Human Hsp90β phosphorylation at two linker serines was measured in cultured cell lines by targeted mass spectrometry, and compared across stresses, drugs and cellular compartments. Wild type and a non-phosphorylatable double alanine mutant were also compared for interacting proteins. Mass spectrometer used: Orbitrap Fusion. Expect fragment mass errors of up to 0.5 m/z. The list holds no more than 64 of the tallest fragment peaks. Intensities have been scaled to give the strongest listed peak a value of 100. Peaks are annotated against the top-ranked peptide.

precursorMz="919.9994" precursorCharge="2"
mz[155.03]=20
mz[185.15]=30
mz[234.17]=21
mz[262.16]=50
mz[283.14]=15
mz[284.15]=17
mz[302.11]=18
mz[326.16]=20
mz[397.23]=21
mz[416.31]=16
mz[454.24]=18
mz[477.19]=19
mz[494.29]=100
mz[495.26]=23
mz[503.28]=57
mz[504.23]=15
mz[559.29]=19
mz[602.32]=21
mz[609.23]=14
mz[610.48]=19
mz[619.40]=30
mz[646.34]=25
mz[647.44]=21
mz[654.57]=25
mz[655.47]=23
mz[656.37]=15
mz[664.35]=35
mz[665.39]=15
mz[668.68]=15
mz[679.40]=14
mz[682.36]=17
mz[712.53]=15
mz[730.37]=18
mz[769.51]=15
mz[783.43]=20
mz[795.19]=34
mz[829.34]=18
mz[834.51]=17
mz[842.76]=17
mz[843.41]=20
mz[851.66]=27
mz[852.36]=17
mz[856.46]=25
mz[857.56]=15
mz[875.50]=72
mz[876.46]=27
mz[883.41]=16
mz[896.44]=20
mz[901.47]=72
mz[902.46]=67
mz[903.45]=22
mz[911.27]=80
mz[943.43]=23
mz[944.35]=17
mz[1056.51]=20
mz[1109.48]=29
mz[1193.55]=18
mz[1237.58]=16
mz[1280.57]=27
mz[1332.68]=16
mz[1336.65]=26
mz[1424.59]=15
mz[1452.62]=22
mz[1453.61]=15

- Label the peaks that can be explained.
  y1 at 155.03, b2-NH3 at 234.17, y2-H2O at 284.15, y2 at 302.11, y3 or a4 at 416.31, y4 at 503.28, y4 isotope at 504.23, b5 at 559.29, y5 at 602.32, b11^2 at 619.40, b6 at 646.34, y6 at 730.37, b14^2 at 769.51, b7 at 783.43, y14^2 at 795.19, y7 at 829.34, b8 at 896.44, parent-H2O^2 at 911.27, y8 at 943.43, y8 isotope at 944.35, y9 at 1056.51, b10 at 1109.48, y10 at 1193.55, b11 at 1237.58, y11 at 1280.57, b12 at 1336.65, y13 at 1452.62, y13 isotope at 1453.61

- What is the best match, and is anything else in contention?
  K[Label:13C(6)15N(2)]NK[Label:13C(6)15N(2)]GDSHLNVQVSNFK[Label:13C(6)15N(2)] (prob. 99%)